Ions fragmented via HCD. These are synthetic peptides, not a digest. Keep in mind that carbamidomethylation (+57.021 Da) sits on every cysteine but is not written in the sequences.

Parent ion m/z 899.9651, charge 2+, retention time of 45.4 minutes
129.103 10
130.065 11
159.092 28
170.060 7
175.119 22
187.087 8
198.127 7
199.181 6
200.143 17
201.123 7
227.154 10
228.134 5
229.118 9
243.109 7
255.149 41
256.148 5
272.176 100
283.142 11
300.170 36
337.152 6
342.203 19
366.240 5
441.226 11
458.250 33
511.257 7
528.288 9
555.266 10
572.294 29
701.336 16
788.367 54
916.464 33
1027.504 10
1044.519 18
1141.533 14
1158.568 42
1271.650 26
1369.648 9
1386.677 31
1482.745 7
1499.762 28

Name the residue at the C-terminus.
Arginine, symbol R.

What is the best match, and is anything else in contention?
WLLDLNQKSENPWR
Probability correct: 99%

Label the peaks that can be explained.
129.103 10 ?
130.065 11 ?
159.092 28 W immonium
170.060 7 ?
175.119 22 y1
187.087 8 ?
198.127 7 ?
199.181 6 ?
200.143 17 ?
201.123 7 int LD-CO
227.154 10 ?
228.134 5 int LN
229.118 9 int LD
243.109 7 int NQ
255.149 41 ?
256.148 5 ?
272.176 100 a2
283.142 11 ?
300.170 36 b2
337.152 6 ?
342.203 19 int LLD
366.240 5 ?
441.226 11 y3-NH3
458.250 33 y3
511.257 7 ?
528.288 9 ?
555.266 10 y4-NH3
572.294 29 y4
701.336 16 y5
788.367 54 y6
916.464 33 y7
1027.504 10 y8-NH3
1044.519 18 y8
1141.533 14 y9-NH3
1158.568 42 y9
1271.650 26 y10
1369.648 9 y11-NH3
1386.677 31 y11
1482.745 7 y12-NH3
1499.762 28 y12

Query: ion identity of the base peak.
m/z: 272.176 | Ion: a2 | Description: the first 2 residues (WL), charge 1+, minus CO